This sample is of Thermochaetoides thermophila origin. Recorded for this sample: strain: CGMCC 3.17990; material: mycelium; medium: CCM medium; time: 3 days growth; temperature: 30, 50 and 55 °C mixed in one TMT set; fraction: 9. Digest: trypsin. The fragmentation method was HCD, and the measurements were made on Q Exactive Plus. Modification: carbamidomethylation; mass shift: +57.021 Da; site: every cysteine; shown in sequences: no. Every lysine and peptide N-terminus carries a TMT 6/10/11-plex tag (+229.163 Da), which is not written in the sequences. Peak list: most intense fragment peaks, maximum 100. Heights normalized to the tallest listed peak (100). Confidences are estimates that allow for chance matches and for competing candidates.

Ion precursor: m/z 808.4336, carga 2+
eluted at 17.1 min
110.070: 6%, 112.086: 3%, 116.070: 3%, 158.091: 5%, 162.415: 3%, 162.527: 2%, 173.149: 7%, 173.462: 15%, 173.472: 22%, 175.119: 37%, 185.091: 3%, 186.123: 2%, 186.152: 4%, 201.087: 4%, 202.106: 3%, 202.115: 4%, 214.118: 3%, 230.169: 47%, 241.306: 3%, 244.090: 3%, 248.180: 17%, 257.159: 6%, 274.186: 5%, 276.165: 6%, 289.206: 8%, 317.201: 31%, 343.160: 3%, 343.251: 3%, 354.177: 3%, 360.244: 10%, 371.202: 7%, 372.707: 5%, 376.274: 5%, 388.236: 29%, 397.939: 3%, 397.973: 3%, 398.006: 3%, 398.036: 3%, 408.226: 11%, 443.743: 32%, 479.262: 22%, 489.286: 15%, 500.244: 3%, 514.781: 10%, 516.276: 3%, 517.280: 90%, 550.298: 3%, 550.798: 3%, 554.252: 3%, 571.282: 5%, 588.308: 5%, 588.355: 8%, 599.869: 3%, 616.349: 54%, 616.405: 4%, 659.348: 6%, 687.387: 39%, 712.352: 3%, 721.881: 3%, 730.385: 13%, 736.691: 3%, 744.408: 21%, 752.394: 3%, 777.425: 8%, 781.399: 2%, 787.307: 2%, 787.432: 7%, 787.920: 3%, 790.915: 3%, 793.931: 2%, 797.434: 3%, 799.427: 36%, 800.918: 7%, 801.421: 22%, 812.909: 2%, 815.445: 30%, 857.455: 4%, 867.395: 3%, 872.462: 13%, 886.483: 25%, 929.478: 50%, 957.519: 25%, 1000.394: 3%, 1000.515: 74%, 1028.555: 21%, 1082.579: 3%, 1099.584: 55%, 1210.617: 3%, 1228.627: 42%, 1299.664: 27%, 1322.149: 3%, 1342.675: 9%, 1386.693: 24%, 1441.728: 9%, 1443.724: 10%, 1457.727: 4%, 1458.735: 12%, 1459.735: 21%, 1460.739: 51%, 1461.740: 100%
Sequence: SAEVAGAAAAAENVR
Estimated confidence: 99%
Modifications: only the fixed ones | Molecular formula: C64[13C]4H115N20[15N]O24 | Calculated monoisotopic mass: 1614.8528 Da | Mass error: -0.1 ppm | Matched intensity: 64% | Observed mass: 1614.853 Da
Marked peaks: 175.119 y1 | 274.186 y2 | 588.308 y5 | 659.348 y6 | 730.385 y7 | 801.421 y8 | 872.462 y9 | 929.478 y10 | 1000.515 y11 | 550.298 y12++ | 1299.664 y14 | 317.201 b1 | 388.236 b2 | 517.280 b3 | 616.349 b4 | 687.387 b5 | 744.408 b6 | 815.445 b7 | 886.483 b8 | 957.519 b9 | 1028.555 b10 | 1099.584 b11 | 1228.627 b12 | 1342.675 b13 | 158.091 y1-NH3 | 257.159 y2-NH3 | 371.202 y3-NH3 | 500.244 y4-NH3 | 571.282 y5-NH3 | 797.434 b7-H2O | 1210.617 b12-H2O | 289.206 a1 | 360.244 a2 | 489.286 a3 | 588.355 a4 | 799.427 precursor-H2O++ | 186.123 NV-CO internal | 201.087 AE internal | 214.118 NV internal | 244.090 EN internal | 343.160 ENV internal | 112.086 imm R-NH3 | 230.169 intact tag | 550.798 y12++ iso1